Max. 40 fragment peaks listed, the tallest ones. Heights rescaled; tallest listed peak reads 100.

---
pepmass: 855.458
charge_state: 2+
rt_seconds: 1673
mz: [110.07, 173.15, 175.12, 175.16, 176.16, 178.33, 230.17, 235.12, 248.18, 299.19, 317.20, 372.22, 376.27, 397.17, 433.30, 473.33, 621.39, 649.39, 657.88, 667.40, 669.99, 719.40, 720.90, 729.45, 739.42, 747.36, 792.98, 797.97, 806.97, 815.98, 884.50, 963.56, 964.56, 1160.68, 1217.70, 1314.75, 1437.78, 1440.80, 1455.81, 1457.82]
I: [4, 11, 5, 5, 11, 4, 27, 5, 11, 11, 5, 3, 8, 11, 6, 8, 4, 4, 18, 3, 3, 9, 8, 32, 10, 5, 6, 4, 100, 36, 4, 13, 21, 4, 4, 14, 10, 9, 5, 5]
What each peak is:
| m/z | ion |
|---|---|
| 110.07 | Imm-H |
| 230.17 | tag ion |
| 376.27 | y1 |
| 397.17 | b1 |
| 433.30 | y2 |
| 649.39 | b5-H3PO4 |
| 729.45 | y5 |
| 747.36 | b5 |
| 963.56 | y7 |
Top hit: (+229.16)-S(+79.97)PGPVPHPAQGK(+229.16) (confidence 90%)
Mods: a TMT 6/10/11-plex tag on the N-terminus, phosphorylation on S1 and a TMT 6/10/11-plex tag on K12; Calculated monoisotopic mass: 1708.9068 Da; Backbone bonds with an ion: 5 of 11; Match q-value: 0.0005; Source protein: Calpain-3 (Capn3, Q64691); Protein positions: 19-30; Taxon: Mus musculus; Neutral mass: 1708.901 Da; Residues whose order the peaks leave open: P2-V5, P6-H7, P8-Q10

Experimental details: In terms of species, the sample is from Mus musculus. The sample: strain: C57BL/6J; material: quadriceps muscle; extract: TiO2 phosphopeptide enrichment (acetyl-lysine flow-through); sex: female; mixed groups: young, aged, aged + Corylin, pooled reference. Digestion enzyme: trypsin. The spectra were recorded on Orbitrap Fusion Lumos.